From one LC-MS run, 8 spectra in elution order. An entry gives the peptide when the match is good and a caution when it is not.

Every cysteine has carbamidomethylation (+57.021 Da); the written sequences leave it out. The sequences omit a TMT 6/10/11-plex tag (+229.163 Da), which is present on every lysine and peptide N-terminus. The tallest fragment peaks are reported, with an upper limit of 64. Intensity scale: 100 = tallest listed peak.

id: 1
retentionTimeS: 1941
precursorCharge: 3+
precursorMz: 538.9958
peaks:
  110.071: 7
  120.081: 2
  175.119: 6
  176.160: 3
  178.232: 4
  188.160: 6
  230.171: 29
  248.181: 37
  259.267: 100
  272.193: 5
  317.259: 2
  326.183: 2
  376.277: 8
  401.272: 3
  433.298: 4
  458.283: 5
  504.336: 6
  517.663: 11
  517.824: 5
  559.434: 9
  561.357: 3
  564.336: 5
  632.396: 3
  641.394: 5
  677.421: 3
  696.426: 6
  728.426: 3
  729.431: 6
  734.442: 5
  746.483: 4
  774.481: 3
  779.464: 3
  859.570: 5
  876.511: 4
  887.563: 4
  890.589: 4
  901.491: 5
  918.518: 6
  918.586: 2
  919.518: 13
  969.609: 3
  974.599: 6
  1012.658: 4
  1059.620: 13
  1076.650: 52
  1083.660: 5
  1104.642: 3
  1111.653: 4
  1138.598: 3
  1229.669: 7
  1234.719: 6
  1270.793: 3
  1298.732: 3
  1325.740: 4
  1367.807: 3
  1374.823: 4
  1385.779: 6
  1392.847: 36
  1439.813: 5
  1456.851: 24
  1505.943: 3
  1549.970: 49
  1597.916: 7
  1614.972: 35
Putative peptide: KM(+15.99)TFAQGK via the M+1 peak
Estimated probability: 75%
Other possibilities: anything else, 25%
Peak identities:
m/z 376.277: y1
m/z 433.298: y2
m/z 561.357: y3
m/z 632.396: y4
m/z 779.464: y5
m/z 918.586: b4-CH4SO
m/z 559.434: a1
m/z 120.081: immonium F
m/z 230.171: intact tag

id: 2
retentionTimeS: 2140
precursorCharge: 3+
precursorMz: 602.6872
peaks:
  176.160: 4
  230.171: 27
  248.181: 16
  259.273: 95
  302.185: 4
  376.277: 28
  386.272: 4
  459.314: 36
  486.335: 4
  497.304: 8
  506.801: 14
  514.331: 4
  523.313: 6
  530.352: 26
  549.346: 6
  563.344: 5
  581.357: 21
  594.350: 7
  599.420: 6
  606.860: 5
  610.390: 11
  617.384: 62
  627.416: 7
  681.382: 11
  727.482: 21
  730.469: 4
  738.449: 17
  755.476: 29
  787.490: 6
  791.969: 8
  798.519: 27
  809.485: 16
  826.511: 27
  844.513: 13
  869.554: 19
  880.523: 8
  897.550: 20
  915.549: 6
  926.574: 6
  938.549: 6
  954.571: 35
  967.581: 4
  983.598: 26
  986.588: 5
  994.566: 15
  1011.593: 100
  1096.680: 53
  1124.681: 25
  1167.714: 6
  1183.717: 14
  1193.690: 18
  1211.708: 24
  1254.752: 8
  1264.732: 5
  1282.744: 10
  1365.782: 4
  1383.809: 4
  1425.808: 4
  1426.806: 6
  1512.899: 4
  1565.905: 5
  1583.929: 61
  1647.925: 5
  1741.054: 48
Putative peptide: RQLQAAGGISAM(+15.99)K via the M+1 peak
Estimated probability: 99%
Elemental formula: C71[13C]8H139N21[15N]2O22S
Theoretical neutral mass: 1804.0395 Da
Peak identities:
m/z 376.277: y1
m/z 523.313: y2
m/z 594.350: y3
m/z 681.382: y4
m/z 386.272: b1
m/z 514.331: b2
m/z 627.416: b3
m/z 755.476: b4
m/z 826.511: b5
m/z 897.550: b6
m/z 954.571: b7
m/z 1011.593: b8
m/z 1124.681: b9
m/z 1211.708: b10
m/z 1282.744: b11
m/z 459.314: y2-CH4SO
m/z 530.352: y3-CH4SO
m/z 617.384: y4-CH4SO
m/z 730.469: y5-CH4SO
m/z 787.490: y6-CH4SO
m/z 844.513: y7-CH4SO
m/z 915.549: y8-CH4SO
m/z 986.588: y9-CH4SO
m/z 497.304: b2-NH3
m/z 610.390: b3-NH3
m/z 738.449: b4-NH3
m/z 809.485: b5-NH3
m/z 880.523: b6-NH3
m/z 994.566: b8-NH3
m/z 1193.690: b10-H2O
m/z 1264.732: b11-H2O
m/z 1365.782: b12-CH4SO
m/z 486.335: a2
m/z 599.420: a3
m/z 727.482: a4
m/z 798.519: a5
m/z 869.554: a6
m/z 926.574: a7
m/z 983.598: a8
m/z 1096.680: a9
m/z 1183.717: a10
m/z 1254.752: a11
m/z 230.171: intact tag

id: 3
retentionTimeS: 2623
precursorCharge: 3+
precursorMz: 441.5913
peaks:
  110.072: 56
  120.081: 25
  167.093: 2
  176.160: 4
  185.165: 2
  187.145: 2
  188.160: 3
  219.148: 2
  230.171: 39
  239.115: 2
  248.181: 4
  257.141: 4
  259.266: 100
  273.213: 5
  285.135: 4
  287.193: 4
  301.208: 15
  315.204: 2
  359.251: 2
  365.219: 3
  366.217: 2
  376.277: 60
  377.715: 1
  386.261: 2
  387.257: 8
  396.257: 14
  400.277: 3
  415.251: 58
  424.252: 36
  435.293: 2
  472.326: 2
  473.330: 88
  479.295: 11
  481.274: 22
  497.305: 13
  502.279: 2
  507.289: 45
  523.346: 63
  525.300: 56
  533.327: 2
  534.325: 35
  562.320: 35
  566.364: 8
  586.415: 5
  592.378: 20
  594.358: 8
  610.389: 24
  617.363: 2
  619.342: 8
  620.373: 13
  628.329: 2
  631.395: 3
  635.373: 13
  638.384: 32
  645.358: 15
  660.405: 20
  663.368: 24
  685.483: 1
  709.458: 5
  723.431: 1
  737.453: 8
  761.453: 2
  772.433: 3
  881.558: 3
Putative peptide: ANFTHFK
Estimated probability: 99%
Elemental formula: C57[13C]8H97N13[15N]2O14
Theoretical neutral mass: 1321.7549 Da
Peak identities:
m/z 376.277: y1
m/z 523.346: y2
m/z 660.405: y3
m/z 761.453: y4
m/z 301.208: b1
m/z 415.251: b2
m/z 562.320: b3
m/z 663.368: b4
m/z 359.251: y1-NH3
m/z 645.358: b4-H2O
m/z 273.213: a1
m/z 387.257: a2
m/z 534.325: a3
m/z 635.373: a4
m/z 110.072: immonium H
m/z 120.081: immonium F
m/z 230.171: intact tag

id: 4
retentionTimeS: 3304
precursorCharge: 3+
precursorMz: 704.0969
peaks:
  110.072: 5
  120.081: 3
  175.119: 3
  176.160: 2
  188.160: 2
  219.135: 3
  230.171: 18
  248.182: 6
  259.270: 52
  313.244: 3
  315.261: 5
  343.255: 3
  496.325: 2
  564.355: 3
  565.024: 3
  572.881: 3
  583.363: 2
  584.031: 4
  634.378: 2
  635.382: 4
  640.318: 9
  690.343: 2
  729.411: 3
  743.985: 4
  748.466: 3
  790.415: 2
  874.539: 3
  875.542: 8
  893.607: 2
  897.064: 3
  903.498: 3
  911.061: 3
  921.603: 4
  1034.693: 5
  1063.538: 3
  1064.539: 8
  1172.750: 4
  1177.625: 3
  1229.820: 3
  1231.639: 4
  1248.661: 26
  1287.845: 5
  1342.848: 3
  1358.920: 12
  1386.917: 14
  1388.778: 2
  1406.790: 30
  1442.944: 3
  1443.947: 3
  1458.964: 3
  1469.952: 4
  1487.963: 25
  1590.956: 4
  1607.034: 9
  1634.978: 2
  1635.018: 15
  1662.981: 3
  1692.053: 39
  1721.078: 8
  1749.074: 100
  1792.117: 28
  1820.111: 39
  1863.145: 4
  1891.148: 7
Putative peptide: VKKGEGVTFGGAALS via the M+2 peak
Estimated probability: 70%
Other possibilities: anything else, 30%
Peak identities:
m/z 219.135: y2
m/z 1229.820: b5
m/z 743.985: b8^2
m/z 874.539: b11^2
m/z 1469.952: b8-NH3
m/z 120.081: immonium F
m/z 230.171: intact tag

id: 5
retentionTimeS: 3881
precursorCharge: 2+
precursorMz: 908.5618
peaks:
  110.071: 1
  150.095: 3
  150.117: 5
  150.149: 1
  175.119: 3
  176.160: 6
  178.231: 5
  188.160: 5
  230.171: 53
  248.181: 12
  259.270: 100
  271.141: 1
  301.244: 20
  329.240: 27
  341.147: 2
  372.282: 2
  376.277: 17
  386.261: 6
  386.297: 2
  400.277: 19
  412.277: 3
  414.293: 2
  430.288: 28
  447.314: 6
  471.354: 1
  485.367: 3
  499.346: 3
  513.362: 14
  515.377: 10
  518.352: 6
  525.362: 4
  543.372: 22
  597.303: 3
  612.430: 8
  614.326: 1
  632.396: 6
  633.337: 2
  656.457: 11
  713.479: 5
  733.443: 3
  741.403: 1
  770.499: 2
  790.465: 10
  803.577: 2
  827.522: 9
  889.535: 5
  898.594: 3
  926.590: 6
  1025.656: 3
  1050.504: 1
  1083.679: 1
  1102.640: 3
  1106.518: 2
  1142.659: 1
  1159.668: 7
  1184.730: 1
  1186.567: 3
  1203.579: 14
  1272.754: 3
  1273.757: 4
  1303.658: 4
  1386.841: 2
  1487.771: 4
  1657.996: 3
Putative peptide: VTIIGGGVVGTNAAK via the M+1 peak
Estimated probability: 99%
Elemental formula: C75[13C]8H145N19[15N]2O23
Theoretical neutral mass: 1814.1031 Da
Peak identities:
m/z 376.277: y1
m/z 447.314: y2
m/z 518.352: y3
m/z 632.396: y4
m/z 733.443: y5
m/z 790.465: y6
m/z 889.535: y7
m/z 1102.640: y10
m/z 1159.668: y11
m/z 1272.754: y12
m/z 329.240: b1
m/z 430.288: b2
m/z 543.372: b3
m/z 656.457: b4
m/z 713.479: b5
m/z 770.499: b6
m/z 827.522: b7
m/z 926.590: b8
m/z 1025.656: b9
m/z 412.277: b2-H2O
m/z 525.362: b3-H2O
m/z 301.244: a1
m/z 515.377: a3
m/z 898.594: a8
m/z 271.141: int GGGV
m/z 230.171: intact tag
m/z 1273.757: y12 M+1

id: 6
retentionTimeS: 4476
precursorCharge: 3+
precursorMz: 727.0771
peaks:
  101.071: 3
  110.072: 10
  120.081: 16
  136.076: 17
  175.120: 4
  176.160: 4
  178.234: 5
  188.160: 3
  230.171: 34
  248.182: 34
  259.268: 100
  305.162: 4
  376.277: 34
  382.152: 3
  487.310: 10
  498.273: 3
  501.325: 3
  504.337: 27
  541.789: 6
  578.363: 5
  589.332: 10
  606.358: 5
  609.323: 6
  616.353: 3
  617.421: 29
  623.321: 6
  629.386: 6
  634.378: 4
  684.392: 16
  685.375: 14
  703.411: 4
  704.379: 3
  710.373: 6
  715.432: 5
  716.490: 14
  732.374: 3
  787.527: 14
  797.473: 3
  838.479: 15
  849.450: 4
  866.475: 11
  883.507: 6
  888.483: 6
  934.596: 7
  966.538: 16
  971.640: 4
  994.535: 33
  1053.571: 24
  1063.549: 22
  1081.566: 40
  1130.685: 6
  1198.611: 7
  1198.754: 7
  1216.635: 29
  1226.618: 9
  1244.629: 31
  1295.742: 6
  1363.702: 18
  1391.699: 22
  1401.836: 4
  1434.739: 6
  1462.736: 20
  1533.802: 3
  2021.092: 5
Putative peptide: RGYPYQSYFAVLQK via the M+1 peak
Estimated probability: 99%
Elemental formula: C98[13C]8H158N22[15N]2O25
Theoretical neutral mass: 2177.2039 Da
Peak identities:
m/z 376.277: y1
m/z 504.337: y2
m/z 617.421: y3
m/z 716.490: y4
m/z 787.527: y5
m/z 934.596: y6
m/z 606.358: b3
m/z 703.411: b4
m/z 866.475: b5
m/z 994.535: b6
m/z 1081.566: b7
m/z 1244.629: b8
m/z 1391.699: b9
m/z 1462.736: b10
m/z 487.310: y2-NH3
m/z 589.332: b3-NH3
m/z 849.450: b5-NH3
m/z 1063.549: b7-H2O
m/z 1226.618: b8-H2O
m/z 578.363: a3
m/z 838.479: a5
m/z 966.538: a6
m/z 1053.571: a7
m/z 1216.635: a8
m/z 1363.702: a9
m/z 1434.739: a10
m/z 101.071: immonium Q
m/z 120.081: immonium F
m/z 136.076: immonium Y
m/z 230.171: intact tag

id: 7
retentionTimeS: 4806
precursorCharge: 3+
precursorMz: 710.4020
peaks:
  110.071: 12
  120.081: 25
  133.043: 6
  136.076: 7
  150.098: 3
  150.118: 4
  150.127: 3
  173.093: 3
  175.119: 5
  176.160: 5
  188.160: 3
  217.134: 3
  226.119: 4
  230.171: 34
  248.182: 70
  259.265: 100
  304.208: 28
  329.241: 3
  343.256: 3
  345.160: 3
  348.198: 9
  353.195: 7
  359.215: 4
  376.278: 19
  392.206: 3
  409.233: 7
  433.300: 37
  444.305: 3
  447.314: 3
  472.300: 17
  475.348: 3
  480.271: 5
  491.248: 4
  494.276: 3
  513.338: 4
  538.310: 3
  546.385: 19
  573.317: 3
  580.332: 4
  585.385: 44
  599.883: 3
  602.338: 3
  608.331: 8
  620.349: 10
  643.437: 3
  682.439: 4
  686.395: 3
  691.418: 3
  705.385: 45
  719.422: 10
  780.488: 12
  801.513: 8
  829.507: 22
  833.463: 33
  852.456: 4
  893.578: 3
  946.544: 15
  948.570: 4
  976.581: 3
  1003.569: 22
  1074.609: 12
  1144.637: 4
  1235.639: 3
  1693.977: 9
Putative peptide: TTTSVNLGACLAYIGK via the M+2 peak
Estimated probability: 99%
Elemental formula: C88[13C]8H161N21[15N]2O28S
Theoretical neutral mass: 2126.1811 Da
Peak identities:
m/z 376.278: y1
m/z 433.300: y2
m/z 546.385: y3
m/z 780.488: y5
m/z 893.578: y6
m/z 620.349: b4
m/z 719.422: b5
m/z 833.463: b6
m/z 946.544: b7
m/z 1003.569: b8
m/z 1074.609: b9
m/z 602.338: b4-H2O
m/z 345.160: int ACL
m/z 133.043: immonium C(cam)
m/z 136.076: immonium Y
m/z 230.171: intact tag

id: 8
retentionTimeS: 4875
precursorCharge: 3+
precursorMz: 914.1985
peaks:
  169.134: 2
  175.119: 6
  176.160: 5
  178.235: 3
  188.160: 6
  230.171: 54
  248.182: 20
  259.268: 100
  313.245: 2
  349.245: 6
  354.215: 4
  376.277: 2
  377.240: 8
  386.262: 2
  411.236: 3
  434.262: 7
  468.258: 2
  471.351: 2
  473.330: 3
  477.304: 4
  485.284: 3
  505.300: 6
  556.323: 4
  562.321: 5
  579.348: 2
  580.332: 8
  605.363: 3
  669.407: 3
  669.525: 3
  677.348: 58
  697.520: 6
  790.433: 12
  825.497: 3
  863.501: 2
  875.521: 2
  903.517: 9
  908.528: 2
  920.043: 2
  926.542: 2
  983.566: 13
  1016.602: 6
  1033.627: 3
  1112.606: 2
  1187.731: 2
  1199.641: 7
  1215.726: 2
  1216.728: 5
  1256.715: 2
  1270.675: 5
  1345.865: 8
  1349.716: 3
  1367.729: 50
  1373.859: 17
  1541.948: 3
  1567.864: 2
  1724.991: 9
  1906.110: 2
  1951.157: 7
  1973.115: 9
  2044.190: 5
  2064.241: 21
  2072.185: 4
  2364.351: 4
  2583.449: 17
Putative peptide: FGAGN(+0.98)ILLKPASEGTGVIAGGPVR
Estimated probability: 99%
Elemental formula: C118[13C]8H208N30[15N]2O35
Theoretical neutral mass: 2739.5689 Da
Peak identities:
m/z 175.119: y1
m/z 485.284: y5
m/z 556.323: y6
m/z 669.407: y7
m/z 825.497: y9
m/z 926.542: y10
m/z 983.566: y11
m/z 1112.606: y12
m/z 1199.641: y13
m/z 1270.675: y14
m/z 1367.729: y15
m/z 1724.991: y16
m/z 1951.157: y18
m/z 2064.241: y19
m/z 2364.351: y23
m/z 377.240: b1
m/z 434.262: b2
m/z 505.300: b3
m/z 562.321: b4
m/z 677.348: b5
m/z 790.433: b6
m/z 903.517: b7
m/z 1016.602: b8
m/z 1373.859: b9
m/z 1541.948: b11
m/z 1973.115: b16
m/z 2072.185: b17
m/z 354.215: y3-NH3
m/z 411.236: y4-NH3
m/z 468.258: y5-NH3
m/z 1349.716: y15-H2O
m/z 349.245: a1
m/z 477.304: a3
m/z 875.521: a7
m/z 1345.865: a9
m/z 2044.190: a17
m/z 908.528: precursor-NH3^3
m/z 471.351: int LK
m/z 697.520: int ILLK
m/z 230.171: intact tag

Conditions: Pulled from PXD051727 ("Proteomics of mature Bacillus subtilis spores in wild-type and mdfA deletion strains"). The specimen is from Bacillus subtilis PY79. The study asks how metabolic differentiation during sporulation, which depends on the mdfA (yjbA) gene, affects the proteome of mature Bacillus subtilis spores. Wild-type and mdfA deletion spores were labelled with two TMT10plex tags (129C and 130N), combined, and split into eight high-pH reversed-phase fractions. Peptides were generated by digestion with trypsin. The data come from Orbitrap Fusion.